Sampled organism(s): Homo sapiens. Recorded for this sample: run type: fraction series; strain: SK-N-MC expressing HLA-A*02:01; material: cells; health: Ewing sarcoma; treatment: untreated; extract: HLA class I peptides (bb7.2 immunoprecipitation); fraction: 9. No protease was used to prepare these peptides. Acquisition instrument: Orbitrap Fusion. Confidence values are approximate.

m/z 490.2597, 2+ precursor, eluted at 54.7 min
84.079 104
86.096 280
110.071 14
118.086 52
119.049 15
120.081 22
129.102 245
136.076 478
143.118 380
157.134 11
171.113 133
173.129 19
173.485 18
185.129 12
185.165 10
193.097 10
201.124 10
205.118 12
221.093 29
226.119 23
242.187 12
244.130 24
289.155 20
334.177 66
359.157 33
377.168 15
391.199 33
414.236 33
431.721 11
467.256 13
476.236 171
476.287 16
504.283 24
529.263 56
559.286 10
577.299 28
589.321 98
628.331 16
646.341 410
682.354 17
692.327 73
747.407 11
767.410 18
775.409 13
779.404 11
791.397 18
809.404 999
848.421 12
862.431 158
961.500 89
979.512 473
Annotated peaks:
118.086	y1 +V
476.236	y4 +KDD
589.321	y5 +I
646.341	y6 +G
809.404	y7 +Y
171.113	b2 +GL
334.177	b3 +Y
391.199	b4 +G
504.283	b5 +I
747.407	b7 +KD
862.431	b8 +D
431.721	b8^2+
628.331	y6-H2O
791.397	y7-H2O
143.118	a2
476.287	a5
979.512	precursor
193.097	YG-CO internal
221.093	YG internal
242.187	IK internal
244.130	KD internal
359.157	KDD internal
414.236	GIKD internal
84.079	K-NH3 immonium
86.096	L/I immonium
136.076	Y immonium
Rank 1: GLYGIKDDV
Estimated confidence: 0.99
Modified residues: none
Chemical formula: C44H70N10O15
Residues whose order the peaks leave open: G1-L2, K6-D7